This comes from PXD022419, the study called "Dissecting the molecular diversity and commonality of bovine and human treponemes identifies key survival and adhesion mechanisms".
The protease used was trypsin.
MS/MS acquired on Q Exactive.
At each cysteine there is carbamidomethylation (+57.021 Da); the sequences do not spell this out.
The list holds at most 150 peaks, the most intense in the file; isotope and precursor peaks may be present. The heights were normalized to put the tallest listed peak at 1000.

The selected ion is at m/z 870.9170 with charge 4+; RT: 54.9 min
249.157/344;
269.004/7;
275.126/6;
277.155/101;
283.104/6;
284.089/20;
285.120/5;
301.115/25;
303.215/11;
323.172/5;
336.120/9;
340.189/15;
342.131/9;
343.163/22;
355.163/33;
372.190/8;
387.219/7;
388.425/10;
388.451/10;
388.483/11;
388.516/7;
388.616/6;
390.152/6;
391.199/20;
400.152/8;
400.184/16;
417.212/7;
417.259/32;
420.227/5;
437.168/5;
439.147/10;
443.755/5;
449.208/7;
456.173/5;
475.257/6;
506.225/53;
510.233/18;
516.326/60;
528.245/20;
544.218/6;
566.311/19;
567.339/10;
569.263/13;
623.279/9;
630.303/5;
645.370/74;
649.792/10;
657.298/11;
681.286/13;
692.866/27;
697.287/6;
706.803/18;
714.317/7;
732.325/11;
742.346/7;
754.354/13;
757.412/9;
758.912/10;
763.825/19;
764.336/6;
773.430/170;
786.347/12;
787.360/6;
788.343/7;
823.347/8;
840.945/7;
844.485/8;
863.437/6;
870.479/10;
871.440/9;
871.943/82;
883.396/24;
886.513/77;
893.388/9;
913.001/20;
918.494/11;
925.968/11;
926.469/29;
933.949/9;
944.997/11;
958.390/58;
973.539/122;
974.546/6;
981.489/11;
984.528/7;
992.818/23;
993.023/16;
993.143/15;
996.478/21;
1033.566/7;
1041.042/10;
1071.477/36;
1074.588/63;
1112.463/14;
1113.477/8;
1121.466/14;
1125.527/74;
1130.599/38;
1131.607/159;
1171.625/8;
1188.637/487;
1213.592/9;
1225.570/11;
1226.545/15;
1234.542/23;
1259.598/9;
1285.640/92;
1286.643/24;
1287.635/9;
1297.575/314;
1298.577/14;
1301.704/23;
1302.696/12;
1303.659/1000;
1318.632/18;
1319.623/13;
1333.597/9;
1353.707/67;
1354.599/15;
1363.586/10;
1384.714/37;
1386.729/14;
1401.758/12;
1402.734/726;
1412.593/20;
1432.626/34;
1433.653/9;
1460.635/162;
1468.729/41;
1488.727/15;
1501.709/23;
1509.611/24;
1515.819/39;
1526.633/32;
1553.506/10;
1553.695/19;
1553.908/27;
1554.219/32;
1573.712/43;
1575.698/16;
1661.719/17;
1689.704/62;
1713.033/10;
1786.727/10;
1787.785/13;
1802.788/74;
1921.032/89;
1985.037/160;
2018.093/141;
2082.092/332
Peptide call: YLNDPEIYNHELEGDYIVN[Deamidated]GGTSIQEVNKR - 99%
PTMs: deamidation on N19 | Formula: C152H230N40O54 | Intensity explained: 58% | Protein match: Transporter (FUT82_04500, A0A0B7GXT0)
Fragment assignments: y2 = 303.215 | y3 = 417.259 | y4 = 516.326 | y5 = 645.370 | y6 = 773.430 | y6^2 = 387.219 | y7 = 886.513 | y7^2 = 443.755 | y8 = 973.539 | y9 = 1074.588 | y10 = 1131.607 | y10^2 = 566.311 | y11 = 1188.637 | y12 = 1303.659 | y13 = 1402.734 | y14 = 1515.819 | y17^2 = 925.968 | y23^2 = 1318.632 | b2 = 277.155 | b3 = 391.199 | b4 = 506.225 | b6 = 732.325 | b12 = 1501.709 | b15 = 1802.788 | y12-18 = 1285.640 | y13-18 = 1384.714 | y13-18^2 = 692.866 | y18-18^2 = 981.489 | b6-18 = 714.317 | b12-18^2 = 742.346 | b15-17^2 = 893.388 | a2 = 249.157 | internal GDY = 336.120 | internal PEI = 340.189 | internal DPE = 342.131 | internal LND = 343.163 | internal NDPE = 456.173 | internal YNHE = 544.218 | internal PEIYNH = 754.354 | y8 isotope = 974.546 | y12-18 isotope = 1286.643